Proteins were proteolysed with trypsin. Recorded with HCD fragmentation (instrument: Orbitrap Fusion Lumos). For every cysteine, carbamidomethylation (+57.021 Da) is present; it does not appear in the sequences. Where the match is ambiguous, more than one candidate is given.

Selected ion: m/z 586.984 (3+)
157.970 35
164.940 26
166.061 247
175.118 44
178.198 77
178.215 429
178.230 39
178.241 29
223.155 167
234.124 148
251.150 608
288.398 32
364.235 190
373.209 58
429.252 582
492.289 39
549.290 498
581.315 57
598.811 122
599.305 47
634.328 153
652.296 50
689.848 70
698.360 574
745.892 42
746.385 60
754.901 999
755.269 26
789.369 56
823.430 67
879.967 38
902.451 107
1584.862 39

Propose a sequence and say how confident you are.
1. IHIQAHSDSRQPLTR (99%)

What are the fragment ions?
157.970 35 n/a
164.940 26 n/a
166.061 247 n/a
175.118 44 y1
178.198 77 n/a
178.215 429 n/a
178.230 39 n/a
178.241 29 n/a
223.155 167 a2
234.124 148 n/a
251.150 608 b2
288.398 32 n/a
364.235 190 b3
373.209 58 n/a
429.252 582 y7++
492.289 39 b4
549.290 498 y14+++
581.315 57 n/a
598.811 122 y10++
599.305 47 n/a
634.328 153 y11++
652.296 50 n/a
689.848 70 y12-NH3++
698.360 574 y12++
745.892 42 y13-H2O++
746.385 60 y13-NH3++
754.901 999 y13++
755.269 26 n/a
789.369 56 n/a
823.430 67 y14++
879.967 38 prec++
902.451 107 b8
1584.862 39 n/a